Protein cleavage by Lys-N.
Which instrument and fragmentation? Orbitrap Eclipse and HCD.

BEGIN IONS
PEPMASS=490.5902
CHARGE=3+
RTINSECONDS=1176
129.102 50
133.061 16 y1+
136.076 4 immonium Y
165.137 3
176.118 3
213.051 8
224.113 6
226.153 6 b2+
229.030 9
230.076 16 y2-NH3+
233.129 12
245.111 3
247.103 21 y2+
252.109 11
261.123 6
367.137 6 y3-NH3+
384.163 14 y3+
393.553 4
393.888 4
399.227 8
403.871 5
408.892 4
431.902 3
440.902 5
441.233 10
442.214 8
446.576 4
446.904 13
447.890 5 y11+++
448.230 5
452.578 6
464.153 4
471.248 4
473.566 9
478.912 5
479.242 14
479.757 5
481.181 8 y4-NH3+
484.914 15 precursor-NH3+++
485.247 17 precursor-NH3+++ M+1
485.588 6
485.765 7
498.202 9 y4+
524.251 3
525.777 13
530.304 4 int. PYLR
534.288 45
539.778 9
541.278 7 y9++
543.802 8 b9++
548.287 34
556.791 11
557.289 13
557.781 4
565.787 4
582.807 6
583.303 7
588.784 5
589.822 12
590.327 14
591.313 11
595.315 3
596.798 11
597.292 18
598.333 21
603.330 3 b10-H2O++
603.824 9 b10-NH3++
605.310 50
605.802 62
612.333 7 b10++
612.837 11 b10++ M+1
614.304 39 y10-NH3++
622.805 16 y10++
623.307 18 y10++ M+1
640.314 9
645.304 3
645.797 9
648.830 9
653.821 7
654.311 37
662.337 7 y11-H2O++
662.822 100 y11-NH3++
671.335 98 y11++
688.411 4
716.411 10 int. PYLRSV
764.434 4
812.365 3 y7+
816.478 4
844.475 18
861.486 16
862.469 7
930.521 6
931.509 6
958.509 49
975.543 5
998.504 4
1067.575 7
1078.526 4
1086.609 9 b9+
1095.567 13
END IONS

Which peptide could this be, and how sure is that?
KPYLRSVQNHNN [very high, 99%]